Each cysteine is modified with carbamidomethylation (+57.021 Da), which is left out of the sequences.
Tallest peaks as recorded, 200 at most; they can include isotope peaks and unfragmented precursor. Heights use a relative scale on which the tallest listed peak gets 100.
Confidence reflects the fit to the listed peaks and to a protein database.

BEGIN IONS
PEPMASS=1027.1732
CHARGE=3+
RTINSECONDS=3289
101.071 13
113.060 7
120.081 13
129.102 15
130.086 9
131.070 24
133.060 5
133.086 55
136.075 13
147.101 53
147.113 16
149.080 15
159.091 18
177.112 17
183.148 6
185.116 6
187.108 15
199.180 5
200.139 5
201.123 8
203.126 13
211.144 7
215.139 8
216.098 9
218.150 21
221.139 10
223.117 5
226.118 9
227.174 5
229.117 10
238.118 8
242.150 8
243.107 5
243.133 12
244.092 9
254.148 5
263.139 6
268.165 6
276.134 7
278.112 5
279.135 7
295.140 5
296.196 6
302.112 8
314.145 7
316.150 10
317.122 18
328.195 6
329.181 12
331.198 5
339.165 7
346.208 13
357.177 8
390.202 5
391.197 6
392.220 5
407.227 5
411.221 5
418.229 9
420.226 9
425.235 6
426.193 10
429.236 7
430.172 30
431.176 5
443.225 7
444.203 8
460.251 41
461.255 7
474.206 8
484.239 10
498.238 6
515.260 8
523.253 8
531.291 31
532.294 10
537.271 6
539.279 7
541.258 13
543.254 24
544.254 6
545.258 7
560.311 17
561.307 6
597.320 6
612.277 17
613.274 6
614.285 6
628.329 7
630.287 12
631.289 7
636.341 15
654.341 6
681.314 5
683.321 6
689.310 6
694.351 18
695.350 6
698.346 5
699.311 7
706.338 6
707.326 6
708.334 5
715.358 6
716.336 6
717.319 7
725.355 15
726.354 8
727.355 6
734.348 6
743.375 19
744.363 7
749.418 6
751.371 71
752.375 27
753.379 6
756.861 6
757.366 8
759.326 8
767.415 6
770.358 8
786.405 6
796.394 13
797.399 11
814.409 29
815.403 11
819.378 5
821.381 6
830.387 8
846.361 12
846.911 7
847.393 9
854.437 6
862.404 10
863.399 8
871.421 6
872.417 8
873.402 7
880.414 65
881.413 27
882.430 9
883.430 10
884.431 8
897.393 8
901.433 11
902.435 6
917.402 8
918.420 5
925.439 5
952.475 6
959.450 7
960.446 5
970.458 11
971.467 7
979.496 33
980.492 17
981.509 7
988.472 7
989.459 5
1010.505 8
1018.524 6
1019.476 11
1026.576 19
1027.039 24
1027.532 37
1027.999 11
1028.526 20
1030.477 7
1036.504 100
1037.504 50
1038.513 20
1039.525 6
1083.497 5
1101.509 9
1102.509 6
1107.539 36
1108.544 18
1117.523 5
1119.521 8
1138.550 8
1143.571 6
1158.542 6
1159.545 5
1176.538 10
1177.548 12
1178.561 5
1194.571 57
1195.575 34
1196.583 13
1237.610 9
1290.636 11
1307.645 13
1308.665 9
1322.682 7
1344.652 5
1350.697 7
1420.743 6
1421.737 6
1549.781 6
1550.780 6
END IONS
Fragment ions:
mz,ion
147.11,y1
218.15,y2
346.21,y3
460.25,y4
531.29,y5
694.35,y6
751.37,y7
880.41,y8
1036.50,y10
1107.54,y11
1194.57,y12
1307.65,y13
1420.74,y14
1549.78,y15
302.11,b2
430.17,b3
543.25,b4
630.29,b5
743.38,b6
814.41,b7
901.43,b8
988.47,b9
1119.52,b10
1176.54,b11
129.10,y1-H2O
130.09,y1-NH3
200.14,y2-H2O
201.12,y2-NH3
328.20,y3-H2O
329.18,y3-NH3
443.23,y4-NH3
339.17,y6-NH3(2+)
734.35,y7-NH3
862.40,y8-H2O
1019.48,y10-NH3
1177.55,y12-NH3
1290.64,y13-NH3
612.28,b5-H2O
725.36,b6-H2O
796.39,b7-H2O
883.43,b8-H2O
970.46,b9-H2O
1101.51,b10-H2O
515.26,a4
187.11,int(SV)
199.18,int(LL-CO)
215.14,int(EL-CO)
216.10,int(SAG)
226.12,int(GPA)
227.17,int(LL)
229.12,int(VE)
242.15,int(QL)
243.11,int(NQ)
243.13,int(EL)
244.09,int(DQ)
314.15,int(ANQ)
316.15,int(SVE)
357.18,int(DQL)
429.24,int(SVEL)
484.24,int(PASVE)
597.32,int(PASVEL)
101.07,Q immonium
136.08,Y immonium
159.09,W immonium
431.18,b3 isotope
461.26,y4 isotope
532.29,y5 isotope
544.25,b4 isotope
631.29,b5 isotope
695.35,y6 isotope
726.35,b6-H2O isotope
727.36,b6-H2O 2nd isotope
752.38,y7 isotope
753.38,y7 2nd isotope
797.40,b7-H2O isotope
881.41,y8 isotope
884.43,b8-H2O isotope
902.44,b8 isotope
971.47,b9-H2O isotope
1037.50,y10 isotope
1038.51,y10 2nd isotope
1039.53,y10 3rd isotope
1102.51,b10-H2O isotope
1108.54,y11 isotope
1178.56,y12-NH3 isotope
1195.58,y12 isotope
1196.58,y12 2nd isotope
1421.74,y14 isotope
1550.78,y15 isotope
Peptide call: WDQLSLASSMGPASVELLSAGVEGYANQAK
ID confidence: firm
Modified residues: none; Chemical formula: C134H211N35O46S; Calculated mass: 3078.4968 Da; Intensity explained: 57%; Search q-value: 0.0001; Precursor neutral mass: 3078.498 Da; Residues the ladder does not order: W1-D2, P12-V15, G21-V22

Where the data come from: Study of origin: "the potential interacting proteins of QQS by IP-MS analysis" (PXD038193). The sample analysed here came from Arabidopsis thaliana. Recorded for this sample: material: anthers; time: flower stage 12-15; genotype: QQS overexpression (35S:QQS-Flag); extract: anti-FLAG immunoprecipitation. enzyme=trypsin. These are HCD spectra acquired on LTQ.